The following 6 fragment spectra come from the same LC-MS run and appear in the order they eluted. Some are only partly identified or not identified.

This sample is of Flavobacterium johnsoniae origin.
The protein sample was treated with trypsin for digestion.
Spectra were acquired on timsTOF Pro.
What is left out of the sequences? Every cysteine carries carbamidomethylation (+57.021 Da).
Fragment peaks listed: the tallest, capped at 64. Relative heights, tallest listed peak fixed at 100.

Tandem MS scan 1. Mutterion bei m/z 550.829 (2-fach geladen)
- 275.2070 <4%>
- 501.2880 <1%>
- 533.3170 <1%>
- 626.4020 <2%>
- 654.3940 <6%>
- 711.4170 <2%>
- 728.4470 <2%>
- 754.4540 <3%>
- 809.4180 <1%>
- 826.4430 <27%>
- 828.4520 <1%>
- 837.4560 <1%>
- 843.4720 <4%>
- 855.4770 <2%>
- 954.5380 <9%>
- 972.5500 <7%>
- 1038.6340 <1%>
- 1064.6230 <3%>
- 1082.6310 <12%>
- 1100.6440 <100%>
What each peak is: y2 275.2070, y9++ 501.2880, b6 654.3940, b7 711.4170, b8 826.4430, b9 954.5380, b8-NH3 809.4180, a6 626.4020, parent 1100.6440
Assignment: VGIRVEGDKK
Assignment confidence: near certain, 99%
Calculated mass: 1099.6350 Da
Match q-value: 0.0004

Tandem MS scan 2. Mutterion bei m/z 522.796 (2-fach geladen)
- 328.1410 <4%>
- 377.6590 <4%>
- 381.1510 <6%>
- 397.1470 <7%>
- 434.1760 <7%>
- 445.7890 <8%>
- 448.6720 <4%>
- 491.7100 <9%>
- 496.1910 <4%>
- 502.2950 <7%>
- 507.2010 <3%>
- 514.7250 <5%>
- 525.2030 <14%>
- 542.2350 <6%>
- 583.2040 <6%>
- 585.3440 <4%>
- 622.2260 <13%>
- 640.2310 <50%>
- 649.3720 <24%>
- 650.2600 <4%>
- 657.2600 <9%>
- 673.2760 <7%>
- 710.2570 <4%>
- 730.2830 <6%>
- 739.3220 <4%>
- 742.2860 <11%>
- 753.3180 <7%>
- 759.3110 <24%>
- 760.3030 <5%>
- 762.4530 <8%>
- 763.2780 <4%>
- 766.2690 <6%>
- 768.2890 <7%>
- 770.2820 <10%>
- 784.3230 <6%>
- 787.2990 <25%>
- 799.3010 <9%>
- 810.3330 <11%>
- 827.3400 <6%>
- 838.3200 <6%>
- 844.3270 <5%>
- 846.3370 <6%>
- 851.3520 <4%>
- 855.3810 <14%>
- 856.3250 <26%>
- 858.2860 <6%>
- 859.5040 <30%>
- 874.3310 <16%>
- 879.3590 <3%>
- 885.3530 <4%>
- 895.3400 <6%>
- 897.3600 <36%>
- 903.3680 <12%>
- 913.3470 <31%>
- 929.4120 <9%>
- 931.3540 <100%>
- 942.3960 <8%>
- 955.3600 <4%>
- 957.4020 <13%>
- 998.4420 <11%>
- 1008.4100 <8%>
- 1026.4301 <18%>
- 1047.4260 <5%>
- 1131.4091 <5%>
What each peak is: y6 502.2950, y7 649.3720, y8 762.4530, y9 859.5040
Assignment: GQPIFGAVAGK
Assignment confidence: very likely, 90%
Calculated mass: 1043.5764 Da
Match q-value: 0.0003

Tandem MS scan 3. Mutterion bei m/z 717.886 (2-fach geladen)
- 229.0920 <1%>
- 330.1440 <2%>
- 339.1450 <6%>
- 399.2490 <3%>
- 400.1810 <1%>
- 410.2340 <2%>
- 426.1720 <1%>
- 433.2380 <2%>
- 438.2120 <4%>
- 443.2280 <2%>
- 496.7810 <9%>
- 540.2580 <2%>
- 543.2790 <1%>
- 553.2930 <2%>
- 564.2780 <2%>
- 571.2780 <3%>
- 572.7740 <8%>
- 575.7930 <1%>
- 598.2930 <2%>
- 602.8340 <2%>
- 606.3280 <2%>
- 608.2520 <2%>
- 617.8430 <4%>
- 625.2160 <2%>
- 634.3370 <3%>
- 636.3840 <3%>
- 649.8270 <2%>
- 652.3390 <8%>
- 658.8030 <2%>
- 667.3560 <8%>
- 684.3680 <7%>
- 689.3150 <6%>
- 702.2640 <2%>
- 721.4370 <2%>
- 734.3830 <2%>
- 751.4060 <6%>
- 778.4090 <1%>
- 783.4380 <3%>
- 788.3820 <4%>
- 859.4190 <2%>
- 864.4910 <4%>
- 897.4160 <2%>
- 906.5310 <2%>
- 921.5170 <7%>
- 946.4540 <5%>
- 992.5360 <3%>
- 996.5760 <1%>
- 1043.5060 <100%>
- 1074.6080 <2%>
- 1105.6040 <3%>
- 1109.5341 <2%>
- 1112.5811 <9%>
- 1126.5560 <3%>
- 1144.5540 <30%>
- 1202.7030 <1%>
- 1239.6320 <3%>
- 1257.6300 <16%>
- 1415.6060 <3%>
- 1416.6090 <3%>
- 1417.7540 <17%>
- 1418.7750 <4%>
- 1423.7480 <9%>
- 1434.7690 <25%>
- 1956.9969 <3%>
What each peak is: y6 652.3390, y7 751.4060, y8 864.4910, b5 571.2780, b6 684.3680, b7 783.4380, y6-H2O 634.3370, y7-NH3 734.3830, y10-H2O 1074.6080, b9-H2O 921.5170, a5 543.2790, parent 1434.7690
Assignment: NLDEVIVVGYGTR
Assignment confidence: very likely, 90%
Calculated mass: 1433.7514 Da
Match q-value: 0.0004

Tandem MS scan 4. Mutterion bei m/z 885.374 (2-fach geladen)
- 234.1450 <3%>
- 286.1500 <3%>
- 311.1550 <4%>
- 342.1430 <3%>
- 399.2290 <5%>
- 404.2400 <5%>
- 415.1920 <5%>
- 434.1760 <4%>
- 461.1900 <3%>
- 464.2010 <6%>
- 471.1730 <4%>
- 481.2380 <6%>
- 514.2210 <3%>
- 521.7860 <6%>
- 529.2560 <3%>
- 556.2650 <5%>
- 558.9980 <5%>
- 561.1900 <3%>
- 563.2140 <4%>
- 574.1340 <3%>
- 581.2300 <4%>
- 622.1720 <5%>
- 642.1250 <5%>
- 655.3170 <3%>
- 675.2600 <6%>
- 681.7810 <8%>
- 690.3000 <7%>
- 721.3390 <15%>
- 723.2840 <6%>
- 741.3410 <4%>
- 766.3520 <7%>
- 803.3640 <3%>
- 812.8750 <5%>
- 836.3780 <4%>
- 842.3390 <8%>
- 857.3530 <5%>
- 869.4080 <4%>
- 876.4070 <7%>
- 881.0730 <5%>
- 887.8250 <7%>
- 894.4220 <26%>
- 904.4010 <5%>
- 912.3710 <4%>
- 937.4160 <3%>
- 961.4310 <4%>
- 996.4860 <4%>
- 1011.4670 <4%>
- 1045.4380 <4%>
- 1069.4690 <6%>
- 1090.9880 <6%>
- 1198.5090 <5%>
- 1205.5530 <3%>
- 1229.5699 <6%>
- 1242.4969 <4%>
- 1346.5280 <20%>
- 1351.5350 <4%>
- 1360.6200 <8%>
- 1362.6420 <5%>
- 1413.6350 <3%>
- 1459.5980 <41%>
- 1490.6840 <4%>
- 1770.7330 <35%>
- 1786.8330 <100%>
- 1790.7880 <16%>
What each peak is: y7 842.3390, y13 1346.5280, y14 1459.5980, b4 481.2380, b8 857.3530, y4-NH3 461.1900
Assignment: FYLGGDGM(ox)ANYSMDGR
Assignment confidence: likely, 80%
Not ruled out: FYLGGDGMANYSM(ox)DGR (long shot, 10%)
The site of the modification is ambiguous.

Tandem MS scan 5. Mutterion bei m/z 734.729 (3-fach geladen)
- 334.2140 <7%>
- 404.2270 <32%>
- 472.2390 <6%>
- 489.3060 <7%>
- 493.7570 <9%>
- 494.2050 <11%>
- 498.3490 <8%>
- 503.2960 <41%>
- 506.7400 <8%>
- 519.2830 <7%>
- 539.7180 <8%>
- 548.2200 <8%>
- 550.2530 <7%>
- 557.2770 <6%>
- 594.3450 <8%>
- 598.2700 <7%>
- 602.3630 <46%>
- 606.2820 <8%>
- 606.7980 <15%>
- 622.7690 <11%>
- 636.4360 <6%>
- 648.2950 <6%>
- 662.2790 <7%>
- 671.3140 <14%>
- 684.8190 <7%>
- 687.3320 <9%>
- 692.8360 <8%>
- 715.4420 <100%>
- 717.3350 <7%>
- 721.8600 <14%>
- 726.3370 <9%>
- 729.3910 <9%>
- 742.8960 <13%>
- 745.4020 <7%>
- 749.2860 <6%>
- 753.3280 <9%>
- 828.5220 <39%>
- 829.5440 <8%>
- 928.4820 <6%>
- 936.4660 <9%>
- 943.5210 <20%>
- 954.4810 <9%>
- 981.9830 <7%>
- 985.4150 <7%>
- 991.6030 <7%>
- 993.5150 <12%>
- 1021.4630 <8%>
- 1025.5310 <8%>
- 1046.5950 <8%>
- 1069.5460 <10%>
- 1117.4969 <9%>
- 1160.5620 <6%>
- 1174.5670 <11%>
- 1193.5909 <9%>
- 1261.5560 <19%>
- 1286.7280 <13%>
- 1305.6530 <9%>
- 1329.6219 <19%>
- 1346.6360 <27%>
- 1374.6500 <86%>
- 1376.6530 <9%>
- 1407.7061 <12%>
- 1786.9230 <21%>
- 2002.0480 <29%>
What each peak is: y4 404.2270, y5 503.2960, y6 602.3630, y7 715.4420, y8 828.5220, y9 991.6030, y13++ 742.8960, y17 2002.0480, b10++ 606.2820, b11 1374.6500, b10-H2O 1193.5909, internal YLIV 489.3060
Assignment: SIFQELHNQNYLIVVATGR
Assignment confidence: very likely, 90%
Calculated mass: 2201.1593 Da
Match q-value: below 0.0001

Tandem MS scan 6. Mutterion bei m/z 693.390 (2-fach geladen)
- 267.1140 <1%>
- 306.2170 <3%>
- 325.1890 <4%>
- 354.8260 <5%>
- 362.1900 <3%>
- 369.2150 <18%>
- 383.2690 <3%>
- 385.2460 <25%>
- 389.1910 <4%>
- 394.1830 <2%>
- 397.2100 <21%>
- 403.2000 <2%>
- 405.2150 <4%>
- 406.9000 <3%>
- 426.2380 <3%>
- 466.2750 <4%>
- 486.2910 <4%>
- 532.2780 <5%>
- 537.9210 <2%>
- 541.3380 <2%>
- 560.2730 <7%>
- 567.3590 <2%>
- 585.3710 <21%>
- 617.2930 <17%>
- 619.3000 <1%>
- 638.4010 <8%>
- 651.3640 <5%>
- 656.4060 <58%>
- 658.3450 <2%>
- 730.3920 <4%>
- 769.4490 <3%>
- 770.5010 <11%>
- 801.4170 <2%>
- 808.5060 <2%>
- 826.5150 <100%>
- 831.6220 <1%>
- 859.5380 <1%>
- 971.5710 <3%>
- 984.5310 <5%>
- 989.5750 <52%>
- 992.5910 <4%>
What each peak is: y5 585.3710, y6 656.4060, y7++ 385.2460, y8 826.5150, y9 989.5750, b4 397.2100, b5 560.2730, b6 617.2930, b8 801.4170, y5-H2O 567.3590, y6-H2O 638.4010, y8-H2O 808.5060, y9-H2O 971.5710, y9-H2O++ 486.2910, a4 369.2150, a5 532.2780, internal AIYG 405.2150
Assignment: (pyro)-QTAIYGLATVLPR
Assignment confidence: very likely, 90%
Calculated mass: 1384.7715 Da
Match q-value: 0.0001